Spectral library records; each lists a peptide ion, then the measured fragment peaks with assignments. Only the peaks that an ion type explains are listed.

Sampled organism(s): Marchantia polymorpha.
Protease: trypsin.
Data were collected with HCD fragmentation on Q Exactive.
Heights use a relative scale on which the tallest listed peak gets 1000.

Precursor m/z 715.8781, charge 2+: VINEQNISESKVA
101.07 [40] "imm Q"
171.11 [214] "y2-H2O+"
185.17 [1000] "a2+"
189.12 [89] "y2+"
213.16 [399] "b2+"
304.11 [23] "int. SES"
315.17 [61] "int. NIS"
315.20 [29] "int. SKV"
317.22 [81] "y3+"
327.20 [178] "b3+"
339.17 [22] "int. INE-H2O"
345.18 [26] "int. ESK"
354.14 [23] "int. NEQ-H2O"
357.18 [59] "int. INE"
372.15 [82] "int. NEQ"
404.25 [115] "y4+"
432.21 [279] "int. SESK"
438.23 [67] "b4-H2O+"
444.24 [23] "int. ESKV"
456.25 [166] "b4+"
486.19 [70] "int. NEQN"
533.30 [36] "y5+"
584.30 [30] "b5+"
620.33 [183] "y6+"
681.32 [32] "b6-NH3+"
698.34 [49] "b6+"
733.41 [45] "y7+"
794.40 [30] "b7-NH3+"
811.43 [61] "b7+"
847.45 [97] "y8+"
975.51 [66] "y9+"
1104.56 [53] "y10+"
1201.58 [33] "y11-NH3+"
1218.60 [179] "y11+"
Probability correct: 0.99

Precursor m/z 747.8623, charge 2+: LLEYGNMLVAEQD
101.07 [320] "imm Q"
102.06 [205] "imm E"
104.05 [42] "imm M"
134.05 [201] "y1+"
136.08 [44] "imm Y"
143.12 [37] "int. VA-CO"
171.11 [103] "int. VA"
173.09 [265] "int. AE-CO"
199.18 [370] "a2+"
201.09 [578] "int. AE"
213.16 [46] "int. LV"
227.18 [352] "b2+"
240.10 [646] "int. EQ-H2O"
243.13 [62] "int. LE"
244.09 [859] "y2-H2O+"
245.08 [840] "y2-NH3+"
258.11 [175] "int. EQ"
262.10 [1000] "y2+"
284.20 [30] "int. LVA"
300.16 [74] "int. VAE"
303.11 [61] "int. GNM"
311.13 [38] "int. AEQ-H2O"
329.15 [271] "int. AEQ"
335.14 [69] "int. YGN"
344.20 [33] "int. MLV"
356.22 [147] "b3+"
359.18 [39] "int. NML"
373.14 [132] "y3-H2O+"
374.12 [148] "y3-NH3+"
391.15 [78] "y3+"
406.20 [24] "int. LEY"
413.24 [31] "int. LVAE"
416.20 [61] "int. GNML"
428.21 [55] "int. VAEQ"
444.17 [72] "y4-H2O+"
445.16 [67] "y4-NH3+"
462.18 [152] "y4+"
466.18 [56] "int. YGNM"
519.28 [26] "b4+"
561.25 [82] "y5+"
793.39 [24] "a7+"
803.38 [37] "b7-H2O+"
804.36 [137] "b7-NH3+"
821.39 [180] "b7+"
917.45 [102] "b8-NH3+"
934.47 [104] "b8+"
1016.51 [43] "b9-NH3+"
1033.54 [42] "b9+"
Probability correct: 0.99

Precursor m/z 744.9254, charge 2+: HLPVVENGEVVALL
102.06 [198] "imm E"
110.07 [344] "imm H"
132.10 [100] "y1+"
143.12 [138] "int. VA-CO"
157.13 [430] "int. AL-CO"
159.08 [59] "int. GE-CO"
169.13 [52] "int. PV-CO"
171.11 [180] "int. VA"
171.15 [86] "int. VV-CO"
183.15 [85] "int. LP-CO"
185.13 [440] "int. AL"
187.07 [106] "int. GE"
197.13 [127] "int. PV"
199.14 [111] "int. VV"
201.12 [169] "int. VE-CO"
211.14 [62] "int. LP"
223.16 [167] "a2+"
229.12 [65] "int. VE"
245.19 [582] "y2+"
251.15 [411] "b2+"
284.20 [95] "int. VAL"
301.11 [106] "int. ENG"
400.18 [65] "int. VENG"
423.73 [129] "b8++"
425.24 [79] "int. PVVE"
430.16 [79] "int. ENGE"
447.27 [82] "b4+"
479.74 [122] "b9-NH3++"
488.25 [525] "b9++"
537.78 [660] "b10++"
546.34 [198] "b5+"
587.31 [207] "b11++"
675.39 [132] "b6+"
789.42 [98] "b7+"
846.45 [111] "b8+"
947.49 [73] "a9+"
975.49 [1000] "b9+"
1057.54 [70] "b10-NH3+"
1074.56 [960] "b10+"
1173.64 [233] "b11+"
1244.66 [405] "b12+"
Probability correct: 0.99

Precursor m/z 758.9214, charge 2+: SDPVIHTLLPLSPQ
101.07 [18] "imm Q"
110.07 [40] "imm H"
129.07 [14] "y1-H2O+"
130.05 [34] "y1-NH3+"
147.08 [166] "y1+"
157.10 [29] "int. SP-CO"
169.13 [15] "int. PV-CO"
173.13 [36] "int. LS-CO"
183.15 [22] "int. LP-CO"
185.09 [53] "int. SP"
185.17 [40] "int. VI-CO"
187.14 [22] "int. TL-CO"
197.13 [20] "int. PV"
199.18 [18] "int. LL-CO"
201.12 [35] "int. LS"
211.14 [23] "int. LP"
213.16 [62] "int. VI"
215.14 [33] "int. TL"
226.12 [14] "y2-H2O+"
227.10 [60] "y2-NH3+"
227.18 [14] "int. LL"
244.13 [1000] "y2+"
280.17 [19] "int. PLS-H2O"
298.18 [31] "int. PLS"
300.12 [12] "b3+"
313.15 [27] "y3-H2O+"
331.16 [150] "y3+"
352.20 [16] "int. IHT"
399.19 [20] "b4+"
447.27 [18] "int. PVIH"
465.28 [40] "int. IHTL"
512.27 [16] "b5+"
523.29 [18] "y5-H2O+"
541.30 [112] "y5+"
649.33 [43] "b6+"
732.37 [20] "b7-H2O+"
750.38 [56] "b7+"
845.45 [52] "b8-H2O+"
863.46 [96] "b8+"
958.54 [28] "b9-H2O+"
976.55 [201] "b9+"
1255.71 [32] "b12-H2O+"
Probability correct: 0.99

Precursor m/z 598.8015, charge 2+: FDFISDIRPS
120.08 [1000] "imm F"
185.09 [11] "y2-H2O+"
201.12 [20] "int. IS"
203.10 [84] "y2+"
233.17 [196] "int. FI-CO"
235.11 [185] "a2+"
261.16 [31] "int. FI"
263.10 [438] "b2+"
270.19 [31] "int. IR"
330.18 [15] "int. FIS-H2O"
348.19 [11] "int. FIS"
359.20 [65] "y3+"
376.19 [15] "int. DFI"
382.18 [16] "a3+"
410.17 [248] "b3+"
463.22 [16] "int. DFIS"
472.29 [474] "y4+"
495.26 [30] "a4+"
523.25 [14] "b4+"
587.31 [97] "y5+"
656.34 [15] "y6-H2O+"
674.35 [591] "y6+"
787.43 [243] "y7+"
934.51 [162] "y8+"
994.49 [17] "b8+"
1049.54 [75] "y9+"
Probability correct: 0.99